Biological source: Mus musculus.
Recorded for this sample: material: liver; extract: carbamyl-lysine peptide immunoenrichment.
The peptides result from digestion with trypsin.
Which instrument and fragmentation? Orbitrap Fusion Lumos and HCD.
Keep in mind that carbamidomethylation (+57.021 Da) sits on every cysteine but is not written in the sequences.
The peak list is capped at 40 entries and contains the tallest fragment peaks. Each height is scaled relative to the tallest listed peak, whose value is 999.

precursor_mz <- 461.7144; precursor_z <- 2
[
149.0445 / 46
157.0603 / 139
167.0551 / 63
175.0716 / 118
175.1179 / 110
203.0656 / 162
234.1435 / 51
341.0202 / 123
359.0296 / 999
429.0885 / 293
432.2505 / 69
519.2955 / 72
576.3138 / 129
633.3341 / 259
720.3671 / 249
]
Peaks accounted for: {"633.3341": "y7", "720.3671": "y8", "203.0656": "b2", "576.3138": "y6", "175.0716": "a2", "175.1179": "y1", "519.2955": "y5", "432.2505": "y4"}
Possible sequences:
- SDSGGSGSLR (prob. 0.99)
Chemical formula: C34H59N13O17
Theoretical neutral mass: 921.4152 Da
Error: -1.0 ppm
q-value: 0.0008
Observed mass: 921.414 Da